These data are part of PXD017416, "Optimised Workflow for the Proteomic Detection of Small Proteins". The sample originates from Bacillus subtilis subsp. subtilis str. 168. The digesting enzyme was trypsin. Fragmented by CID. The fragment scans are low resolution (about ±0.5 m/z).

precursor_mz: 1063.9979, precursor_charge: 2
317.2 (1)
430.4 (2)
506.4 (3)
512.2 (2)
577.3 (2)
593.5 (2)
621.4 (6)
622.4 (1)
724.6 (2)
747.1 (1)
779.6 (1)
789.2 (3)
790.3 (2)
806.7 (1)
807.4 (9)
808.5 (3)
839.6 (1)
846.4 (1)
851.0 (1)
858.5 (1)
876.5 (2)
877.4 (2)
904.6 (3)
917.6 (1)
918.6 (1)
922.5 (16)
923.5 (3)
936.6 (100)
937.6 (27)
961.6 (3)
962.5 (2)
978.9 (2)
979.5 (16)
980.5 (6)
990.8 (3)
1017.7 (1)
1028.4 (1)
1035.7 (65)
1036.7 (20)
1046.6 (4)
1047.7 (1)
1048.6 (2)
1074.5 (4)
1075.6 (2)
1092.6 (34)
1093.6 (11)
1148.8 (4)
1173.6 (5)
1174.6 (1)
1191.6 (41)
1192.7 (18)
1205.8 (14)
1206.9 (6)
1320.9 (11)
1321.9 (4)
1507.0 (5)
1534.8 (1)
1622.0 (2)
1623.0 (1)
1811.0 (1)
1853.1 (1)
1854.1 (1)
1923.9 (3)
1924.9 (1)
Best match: (+26.02)-TFAC(+57.02)DWDGIVPDMYILGK (prob. 85%); or none of these (prob. 15%)
Modifications: an acetaldehyde adduct on the N-terminus and carbamidomethylation on C4; Monoisotopic mass: 2125.9853 Da; Precursor mass error: -1.9 ppm; Taxon: Bacillus subtilis; Neutral mass: 2125.981 Da
Peak labels: 506.4 -> b4; 593.5 -> y5; 621.4 -> b5; 622.4 -> b5 isotope; 724.6 -> y6; 807.4 -> b6; 808.5 -> b6 isotope; 839.6 -> y7; 904.6 -> b7-H2O; 922.5 -> b7; 923.5 -> b7 isotope; 936.6 -> y8; 937.6 -> y8 isotope; 961.6 -> b8-H2O; 962.5 -> b8-H2O isotope; 979.5 -> b8; 980.5 -> b8 isotope; 1017.7 -> y9-H2O; 1035.7 -> y9; 1036.7 -> y9 isotope; 1074.5 -> b9-H2O; 1075.6 -> b9-H2O isotope; 1092.6 -> b9; 1093.6 -> b9 isotope; 1148.8 -> y10; 1173.6 -> b10-H2O; 1191.6 -> b10; 1192.7 -> b10 isotope; 1205.8 -> y11; 1206.9 -> y11 isotope; 1320.9 -> y12; 1321.9 -> y12 isotope; 1507.0 -> y13; 1923.9 -> b16; 1924.9 -> b16 isotope